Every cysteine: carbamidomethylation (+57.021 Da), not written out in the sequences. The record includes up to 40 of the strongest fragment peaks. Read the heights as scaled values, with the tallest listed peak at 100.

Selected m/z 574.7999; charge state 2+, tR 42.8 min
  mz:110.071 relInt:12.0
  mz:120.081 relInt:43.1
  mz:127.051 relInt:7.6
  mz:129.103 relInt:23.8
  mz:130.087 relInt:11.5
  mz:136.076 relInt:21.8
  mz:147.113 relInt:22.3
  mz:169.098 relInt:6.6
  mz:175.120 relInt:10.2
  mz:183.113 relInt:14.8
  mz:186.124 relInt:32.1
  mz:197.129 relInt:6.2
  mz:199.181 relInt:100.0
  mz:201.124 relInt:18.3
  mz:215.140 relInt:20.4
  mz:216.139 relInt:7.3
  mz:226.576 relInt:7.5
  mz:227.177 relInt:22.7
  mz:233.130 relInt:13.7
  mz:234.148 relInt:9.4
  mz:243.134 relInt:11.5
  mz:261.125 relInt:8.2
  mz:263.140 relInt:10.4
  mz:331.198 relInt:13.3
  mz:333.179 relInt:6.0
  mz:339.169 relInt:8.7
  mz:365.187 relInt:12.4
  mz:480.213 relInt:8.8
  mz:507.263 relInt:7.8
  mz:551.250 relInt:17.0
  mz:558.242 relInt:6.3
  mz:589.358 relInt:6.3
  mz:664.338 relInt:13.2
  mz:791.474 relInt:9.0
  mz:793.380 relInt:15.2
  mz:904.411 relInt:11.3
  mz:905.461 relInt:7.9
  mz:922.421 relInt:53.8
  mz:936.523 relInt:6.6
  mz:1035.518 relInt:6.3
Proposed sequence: LIEELADMSK
Posterior probability: 99%
Elemental formula: C49H85N11O18S | Calculated monoisotopic mass: 1147.5795 Da | Order not shown by the fragments: none
Labelled peaks:
mz,ion
147.113,y1 +K
234.148,y2 +S
365.187,y3 +M
480.213,y4 +D
551.250,y5 +A
664.338,y6 +L
793.380,y7 +E
922.421,y8 +E
1035.518,y9 +I
227.177,b2 +LI
129.103,y1-H2O
130.087,y1-NH3
904.411,y8-H2O
199.181,a2
215.140,int IE-CO
243.134,int IE

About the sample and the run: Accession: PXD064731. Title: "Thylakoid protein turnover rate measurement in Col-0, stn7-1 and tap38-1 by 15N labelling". Organism(s): Arabidopsis thaliana. The study asks how state transitions affect thylakoid protein turnover in Arabidopsis. In vivo 15N labelling was used to measure turnover rates in wild type Col-0 and in stn7-1 and tap38-1 knockout mutants, which are locked in State I and State II respectively. Only two wild-type runs, at labelling time points T0 and T1, are present here. Proteins were cut into peptides with trypsin. Mass spectrometer: Orbitrap Exploris 240. Fragmentation method: HCD.